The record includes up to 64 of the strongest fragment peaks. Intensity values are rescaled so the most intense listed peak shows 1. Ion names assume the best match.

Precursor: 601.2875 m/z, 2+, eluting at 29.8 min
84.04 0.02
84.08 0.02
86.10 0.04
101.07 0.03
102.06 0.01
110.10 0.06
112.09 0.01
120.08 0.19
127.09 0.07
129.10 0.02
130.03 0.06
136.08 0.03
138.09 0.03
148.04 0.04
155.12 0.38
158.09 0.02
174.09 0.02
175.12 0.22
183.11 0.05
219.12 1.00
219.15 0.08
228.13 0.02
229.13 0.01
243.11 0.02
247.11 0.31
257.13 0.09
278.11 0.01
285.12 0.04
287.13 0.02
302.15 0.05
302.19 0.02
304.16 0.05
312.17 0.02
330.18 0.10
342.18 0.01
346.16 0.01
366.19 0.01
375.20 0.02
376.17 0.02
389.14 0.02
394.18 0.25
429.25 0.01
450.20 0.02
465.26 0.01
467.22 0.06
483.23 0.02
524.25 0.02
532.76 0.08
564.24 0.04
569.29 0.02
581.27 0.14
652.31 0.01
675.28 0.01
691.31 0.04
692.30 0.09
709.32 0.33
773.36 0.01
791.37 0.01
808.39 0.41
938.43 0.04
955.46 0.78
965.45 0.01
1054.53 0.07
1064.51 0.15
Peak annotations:
175.12,y1
304.16,y2
467.22,y3
581.27,y4
709.32,y5
808.39,y6
955.46,y7
1054.53,y8
247.11,b2
394.18,b3
158.09,y1-NH3
287.13,y2-NH3
450.20,y3-NH3
564.24,y4-NH3
691.31,y5-H2O
692.30,y5-NH3
346.16,y5-H2O++
791.37,y6-NH3
938.43,y7-NH3
183.11,b2-CH4SO
330.18,b3-CH4SO
376.17,b3-H2O
429.25,b4-CH4SO
219.12,a2
366.19,a3
569.29,p-CH4SO++
228.13,int. VQ
243.11,int. QN
278.11,int. NY
342.18,int. VQN
375.20,int. FVQ
84.04,imm. E-H2O
101.07,imm. Q
102.06,imm. E
112.09,imm. R-NH3
120.08,imm. F
136.08,imm. Y
Top hit: M(+15.99)VFVQNYER 99%
Modifications: oxidation on M1 | Monoisotopic mass: 1200.5597 Da | Protein's organism: Phaeodactylum tricornutum | Observed mass: 1200.560 Da | Order not shown by the fragments: none

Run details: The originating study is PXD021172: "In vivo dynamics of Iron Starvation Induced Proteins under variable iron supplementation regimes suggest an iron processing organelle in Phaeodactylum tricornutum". The sample was prepared from Phaeodactylum tricornutum. Digestion was done with trypsin. Spectra from Q Exactive Plus.